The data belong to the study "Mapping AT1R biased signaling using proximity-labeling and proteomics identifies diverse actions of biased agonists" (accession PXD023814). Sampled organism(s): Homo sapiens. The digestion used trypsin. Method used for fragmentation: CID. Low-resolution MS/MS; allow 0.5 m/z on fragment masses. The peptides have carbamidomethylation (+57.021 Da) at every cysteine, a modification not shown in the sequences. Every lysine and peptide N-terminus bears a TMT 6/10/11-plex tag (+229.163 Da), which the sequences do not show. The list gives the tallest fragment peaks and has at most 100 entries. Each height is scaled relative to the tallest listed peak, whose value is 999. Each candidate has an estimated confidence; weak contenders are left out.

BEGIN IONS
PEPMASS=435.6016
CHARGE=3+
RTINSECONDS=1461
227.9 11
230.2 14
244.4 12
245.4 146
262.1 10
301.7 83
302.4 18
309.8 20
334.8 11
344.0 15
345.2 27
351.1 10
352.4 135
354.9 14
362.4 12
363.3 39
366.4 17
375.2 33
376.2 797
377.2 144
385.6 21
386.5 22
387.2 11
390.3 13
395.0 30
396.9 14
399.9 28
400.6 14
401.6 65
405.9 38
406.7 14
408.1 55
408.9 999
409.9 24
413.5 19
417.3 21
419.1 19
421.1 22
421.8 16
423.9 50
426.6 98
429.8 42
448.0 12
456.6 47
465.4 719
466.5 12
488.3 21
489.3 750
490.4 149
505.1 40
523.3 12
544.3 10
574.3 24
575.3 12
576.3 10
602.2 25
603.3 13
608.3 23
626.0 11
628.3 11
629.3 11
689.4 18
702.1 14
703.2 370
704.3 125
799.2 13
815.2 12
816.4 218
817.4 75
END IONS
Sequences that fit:
  ETNELLK, probability 0.60
  none of these, probability 0.40
Assignments: 245.4 y2++; 301.7 y3++; 352.4 b4++; 376.2 y1+; 377.2 y1+ iso1; 408.9 b5++; 465.4 b6++; 489.3 y2+; 490.4 y2+ iso1; 574.3 b3+; 575.3 b3+ iso1; 703.2 b4+; 704.3 b4+ iso1; 816.4 b5+; 817.4 b5+ iso1